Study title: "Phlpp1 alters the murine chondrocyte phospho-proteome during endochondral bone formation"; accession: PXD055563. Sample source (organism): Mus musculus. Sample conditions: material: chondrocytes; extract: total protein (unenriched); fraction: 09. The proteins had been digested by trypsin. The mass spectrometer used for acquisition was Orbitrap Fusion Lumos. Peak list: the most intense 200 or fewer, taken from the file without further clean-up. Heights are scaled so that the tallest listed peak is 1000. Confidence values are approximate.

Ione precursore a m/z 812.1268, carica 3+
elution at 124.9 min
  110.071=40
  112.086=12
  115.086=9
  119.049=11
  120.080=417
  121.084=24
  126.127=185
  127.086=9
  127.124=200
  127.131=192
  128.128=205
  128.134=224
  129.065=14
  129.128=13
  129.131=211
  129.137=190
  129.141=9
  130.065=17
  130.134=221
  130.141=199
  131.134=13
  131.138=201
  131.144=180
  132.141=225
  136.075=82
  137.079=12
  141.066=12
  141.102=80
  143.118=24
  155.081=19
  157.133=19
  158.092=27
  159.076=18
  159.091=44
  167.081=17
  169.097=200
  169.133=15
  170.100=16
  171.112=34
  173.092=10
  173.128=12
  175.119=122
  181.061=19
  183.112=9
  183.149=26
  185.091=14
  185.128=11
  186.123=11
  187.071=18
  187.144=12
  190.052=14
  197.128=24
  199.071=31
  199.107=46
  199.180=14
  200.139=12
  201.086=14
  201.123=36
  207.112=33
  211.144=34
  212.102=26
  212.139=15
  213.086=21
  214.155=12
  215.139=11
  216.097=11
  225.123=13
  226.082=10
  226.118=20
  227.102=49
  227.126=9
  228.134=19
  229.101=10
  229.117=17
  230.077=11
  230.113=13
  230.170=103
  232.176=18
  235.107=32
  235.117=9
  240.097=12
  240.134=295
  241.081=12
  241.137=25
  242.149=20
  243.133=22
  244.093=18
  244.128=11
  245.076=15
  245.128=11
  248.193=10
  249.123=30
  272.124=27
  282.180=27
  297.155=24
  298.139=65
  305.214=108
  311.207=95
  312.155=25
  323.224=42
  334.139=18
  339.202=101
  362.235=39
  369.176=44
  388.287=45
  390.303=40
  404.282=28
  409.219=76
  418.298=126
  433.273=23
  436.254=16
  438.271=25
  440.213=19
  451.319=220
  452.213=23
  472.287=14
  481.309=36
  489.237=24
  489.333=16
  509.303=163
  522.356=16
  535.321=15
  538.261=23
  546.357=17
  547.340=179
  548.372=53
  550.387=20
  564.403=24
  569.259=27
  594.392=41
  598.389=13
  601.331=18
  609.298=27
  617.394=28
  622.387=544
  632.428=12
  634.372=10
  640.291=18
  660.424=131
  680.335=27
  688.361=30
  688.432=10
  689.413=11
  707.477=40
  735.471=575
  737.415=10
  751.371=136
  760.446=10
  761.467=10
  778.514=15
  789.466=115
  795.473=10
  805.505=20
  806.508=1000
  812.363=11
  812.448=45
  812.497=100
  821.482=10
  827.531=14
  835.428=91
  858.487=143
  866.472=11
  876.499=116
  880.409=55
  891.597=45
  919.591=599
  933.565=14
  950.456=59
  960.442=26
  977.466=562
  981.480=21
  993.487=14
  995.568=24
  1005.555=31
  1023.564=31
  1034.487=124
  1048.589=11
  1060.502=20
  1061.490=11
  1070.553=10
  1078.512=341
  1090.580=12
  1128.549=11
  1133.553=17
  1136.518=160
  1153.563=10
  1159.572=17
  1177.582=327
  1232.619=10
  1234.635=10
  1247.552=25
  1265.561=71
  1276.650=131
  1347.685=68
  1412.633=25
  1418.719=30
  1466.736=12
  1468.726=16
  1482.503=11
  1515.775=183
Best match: (+304.21)-GFLLALPAAVVTPEAAAEAYR, 99%
Error: -0.3 ppm
Organism: Mus musculus
Precursor neutral mass: 2433.359 Da
Order not fixed by the main ion series: A19-Y20
Ion assignments: b5 (806.508), b6 (919.591), b4 (735.471), y9 (977.466), b3 (622.387), immonium F (120.080), y10 (1078.512), y11 (1177.582), internal-PAA (240.134), reporter ion (132.141), reporter ion (128.134), reporter ion (130.134), reporter ion (129.131), reporter ion (128.128), reporter ion (131.138), internal-PA (169.097), reporter ion (127.124), reporter ion (130.141), reporter ion (127.131), reporter ion (129.137), reporter ion (126.127), y15 (1515.775), reporter ion (131.144), b2 (509.303), y7 (751.371), y12 (1276.650), y1 (175.119), intact tag (305.214), internal-PAAV (339.202), immonium Y (136.075), internal-PA-28 (141.102), y3 (409.219), y13 (1347.685), internal-PEA (298.139), y8 (880.409), internal-PE (227.102), internal-TP (199.107), a6 (891.597), internal-PEAA (369.176), a3 (594.392), a4 (707.477), b1 (362.235), internal-VT (201.123), a2 (481.309), internal-AV (171.112), internal-LP (211.144), internal-AY-28 (207.112), internal-AY (235.107), y14 (1418.719), y6 (680.335), y1-17 (158.092), internal-EAA (272.124), internal-ALP (282.180), y5 (609.298), internal-PEAAAE (569.259), internal-LP-28 (183.149), y9-17 (960.442), internal-PAAVV (438.271), internal-PAA+i (241.137), internal-AV-28 (143.118), immonium F+i (121.084), y9^2 (489.237), y4 (538.261), y10-18 (1060.502), internal-AAV (242.149), internal-PEAAA (440.213), internal-LA-28 (157.133), y11-18 (1159.572), internal-PA+i (170.100), a5 (778.514), internal-EA (201.086), reporter ion (131.134), reporter ion (129.128), immonium Y+i (137.079), internal-VT-28 (173.128), immonium R-17 (112.086), internal-LA (185.128), y10-17 (1061.490), internal-EA-28 (173.092), reporter ion (129.141), internal-VT-18 (183.112)